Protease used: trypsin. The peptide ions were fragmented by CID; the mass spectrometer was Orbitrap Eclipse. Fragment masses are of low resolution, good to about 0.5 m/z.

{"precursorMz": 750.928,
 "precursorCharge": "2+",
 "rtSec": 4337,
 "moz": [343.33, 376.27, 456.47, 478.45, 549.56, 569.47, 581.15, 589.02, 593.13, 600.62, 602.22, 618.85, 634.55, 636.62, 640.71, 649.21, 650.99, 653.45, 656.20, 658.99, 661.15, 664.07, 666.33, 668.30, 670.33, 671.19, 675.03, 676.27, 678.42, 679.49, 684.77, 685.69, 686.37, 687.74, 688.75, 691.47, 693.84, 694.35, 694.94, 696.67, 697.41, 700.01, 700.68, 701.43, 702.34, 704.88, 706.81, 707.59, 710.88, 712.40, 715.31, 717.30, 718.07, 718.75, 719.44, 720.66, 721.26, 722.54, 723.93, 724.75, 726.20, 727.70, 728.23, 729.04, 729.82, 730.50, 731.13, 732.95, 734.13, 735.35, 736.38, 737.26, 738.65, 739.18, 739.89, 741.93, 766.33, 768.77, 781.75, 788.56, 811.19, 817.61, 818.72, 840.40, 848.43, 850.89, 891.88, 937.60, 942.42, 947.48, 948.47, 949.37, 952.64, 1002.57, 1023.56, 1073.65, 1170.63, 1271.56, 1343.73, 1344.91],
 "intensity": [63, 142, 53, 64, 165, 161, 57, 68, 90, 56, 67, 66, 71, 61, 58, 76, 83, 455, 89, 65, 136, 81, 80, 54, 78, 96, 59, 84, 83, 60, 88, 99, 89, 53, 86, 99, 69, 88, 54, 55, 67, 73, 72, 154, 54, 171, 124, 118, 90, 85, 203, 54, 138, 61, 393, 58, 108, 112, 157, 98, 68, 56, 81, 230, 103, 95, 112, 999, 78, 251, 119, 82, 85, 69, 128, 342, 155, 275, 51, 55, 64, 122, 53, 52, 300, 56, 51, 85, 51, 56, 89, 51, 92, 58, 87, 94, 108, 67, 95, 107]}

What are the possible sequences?
[+229.1629]-TFAWLPGAPGVR
ID confidence: 99%

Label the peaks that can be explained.
653.45 (y7), 741.93 (p-H2O^2), 848.43 (b5), 735.35 (b4), 766.33 (y8), 736.38 (b4 isotope), 1170.63 (y11 or b9), 1073.65 (b8), 952.64 (y9), 1023.56 (y10), 1002.57 (b7), 717.30 (b4-H2O)

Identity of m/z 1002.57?
What appears at m/z 1002.57 is b7, namely the first 7 residues (TFAWLPG), charge 1+.

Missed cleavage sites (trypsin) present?
None present.

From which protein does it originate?
Histone-lysine N-methyltransferase 2B (Kmt2b, O08550), residues 2158 to 2169; number of other genes with the same peptide: 1.